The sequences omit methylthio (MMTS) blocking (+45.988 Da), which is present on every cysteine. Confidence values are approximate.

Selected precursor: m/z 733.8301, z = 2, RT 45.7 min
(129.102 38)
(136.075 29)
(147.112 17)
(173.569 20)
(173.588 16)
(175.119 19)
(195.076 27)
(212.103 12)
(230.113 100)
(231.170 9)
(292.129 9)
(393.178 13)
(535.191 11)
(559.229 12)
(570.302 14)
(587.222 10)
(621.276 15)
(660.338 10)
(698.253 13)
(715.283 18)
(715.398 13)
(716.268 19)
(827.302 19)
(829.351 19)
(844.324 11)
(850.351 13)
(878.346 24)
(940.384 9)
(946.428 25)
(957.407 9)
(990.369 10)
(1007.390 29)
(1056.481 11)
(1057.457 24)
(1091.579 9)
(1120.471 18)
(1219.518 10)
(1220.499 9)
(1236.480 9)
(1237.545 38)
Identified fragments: 136.075 [imm Y] | 212.103 [b2-H2O] | 230.113 [b2] | 231.170 [y2] | 292.129 [internal-QY] | 393.178 [b3] | 660.338 [y5] | 946.428 [y8] | 1056.481 [y9-H2O] | 1057.457 [y9-NH3] | 1219.518 [y10-H2O] | 1236.480 [b10] | 1237.545 [y10]
ID: TQYQGDNHYELV (prob. 0.85)
Share of listed intensity explained: 40%
Bond coverage: 5 of 11
Protein match: Predicted gene 5938 (Gm5938, A2AEN9)
Specificity: one end was not made by the enzyme
Order not shown by the fragments: T1-Q2, G5-N7, H8-E10, L11-V12

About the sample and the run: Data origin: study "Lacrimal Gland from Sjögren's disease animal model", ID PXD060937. The sample originates from Mus musculus. Sample details: material: lacrimal gland; strain: BALB/c; health: healthy control; time: 38 weeks of age; extract: urea lysate, S-Trap tryptic digest. Digested with trypsin. Acquisition details: instrument Orbitrap Fusion ETD, fragmentation HCD.